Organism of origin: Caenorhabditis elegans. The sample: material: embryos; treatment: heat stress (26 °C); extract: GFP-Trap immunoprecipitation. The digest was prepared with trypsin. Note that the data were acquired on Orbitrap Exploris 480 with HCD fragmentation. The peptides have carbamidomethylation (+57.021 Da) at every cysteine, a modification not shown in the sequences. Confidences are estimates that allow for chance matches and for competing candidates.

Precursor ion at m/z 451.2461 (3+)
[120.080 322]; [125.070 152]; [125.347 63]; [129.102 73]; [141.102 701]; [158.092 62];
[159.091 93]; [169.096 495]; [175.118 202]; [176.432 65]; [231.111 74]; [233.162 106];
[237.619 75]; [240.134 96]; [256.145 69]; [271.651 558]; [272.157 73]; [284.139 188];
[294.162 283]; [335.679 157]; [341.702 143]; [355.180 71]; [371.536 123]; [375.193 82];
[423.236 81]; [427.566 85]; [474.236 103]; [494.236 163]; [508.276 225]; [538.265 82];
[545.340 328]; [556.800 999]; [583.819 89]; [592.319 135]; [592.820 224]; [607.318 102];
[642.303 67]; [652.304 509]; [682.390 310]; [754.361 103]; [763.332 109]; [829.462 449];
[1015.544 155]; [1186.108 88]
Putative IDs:
1. APAPWFHGIISR, 99%
Calculated mass: 1350.7197 Da | Error: -2.4 ppm | Cleavages seen: 8 of 11 | Order taken from the database: G8-S11
Fragment annotation: F immonium at 120.080, a2+ at 141.102, y1-NH3+ at 158.092, W immonium at 159.091, b2+ at 169.096, y1+ at 175.118, b3+ at 240.134, internal PW-CO at 256.145, internal PW at 284.139, y6++ at 341.702, y9+++ at 371.536, y11+++ at 427.566, y8++ at 508.276, y5+ at 545.340, y9++ at 556.800, y10++ at 592.319, y6+ at 682.390, y7+ at 829.462, y8+ at 1015.544